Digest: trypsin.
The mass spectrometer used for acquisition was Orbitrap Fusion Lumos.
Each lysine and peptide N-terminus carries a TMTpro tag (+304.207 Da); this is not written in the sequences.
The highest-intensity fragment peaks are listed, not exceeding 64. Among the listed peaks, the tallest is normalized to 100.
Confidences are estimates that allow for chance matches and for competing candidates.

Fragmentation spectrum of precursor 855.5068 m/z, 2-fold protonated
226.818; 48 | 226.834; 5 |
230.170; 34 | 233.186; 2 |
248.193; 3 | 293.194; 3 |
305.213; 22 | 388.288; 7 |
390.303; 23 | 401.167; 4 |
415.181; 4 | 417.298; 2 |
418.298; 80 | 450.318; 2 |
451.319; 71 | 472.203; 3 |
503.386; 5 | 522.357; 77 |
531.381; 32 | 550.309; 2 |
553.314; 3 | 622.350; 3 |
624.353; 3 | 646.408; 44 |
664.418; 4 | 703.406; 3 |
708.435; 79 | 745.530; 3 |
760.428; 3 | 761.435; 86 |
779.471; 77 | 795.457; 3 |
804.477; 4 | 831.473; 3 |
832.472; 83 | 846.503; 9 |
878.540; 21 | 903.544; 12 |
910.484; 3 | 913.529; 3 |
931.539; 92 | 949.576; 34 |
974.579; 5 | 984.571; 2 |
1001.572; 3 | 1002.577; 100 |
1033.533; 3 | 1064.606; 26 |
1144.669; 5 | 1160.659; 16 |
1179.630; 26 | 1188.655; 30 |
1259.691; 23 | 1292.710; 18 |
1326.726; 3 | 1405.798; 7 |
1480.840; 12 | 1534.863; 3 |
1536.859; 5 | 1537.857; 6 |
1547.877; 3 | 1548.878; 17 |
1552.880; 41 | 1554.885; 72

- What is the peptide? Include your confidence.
  LIDDAVAWAK
Match confidence: 0.99
Other candidates: -

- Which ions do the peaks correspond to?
  305.213,tag ion
390.303,a1
401.167,int(DDAV)
415.181,int(IDDA)
418.298,b1
451.319,y1
503.386,a2
522.357,y2
531.381,b2
646.408,b3
708.435,y3
761.435,b4
779.471,y4
804.477,a5
832.472,b5
846.503,prec-H2O++
878.540,y5
903.544,a6
913.529,b6-H2O
931.539,b6
949.576,y6
974.579,a7
984.571,b7-H2O
1002.577,b7
1064.606,y7
1160.659,a8
1179.630,y8
1188.655,b8
1259.691,b9
1292.710,y9

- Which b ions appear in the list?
  b1, b2, b3, b4, b5, b6, b7, b8 and b9.

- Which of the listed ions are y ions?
  y1, y2, y3, y4, y5, y6, y7, y8 and y9.

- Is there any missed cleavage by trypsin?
  No site was missed.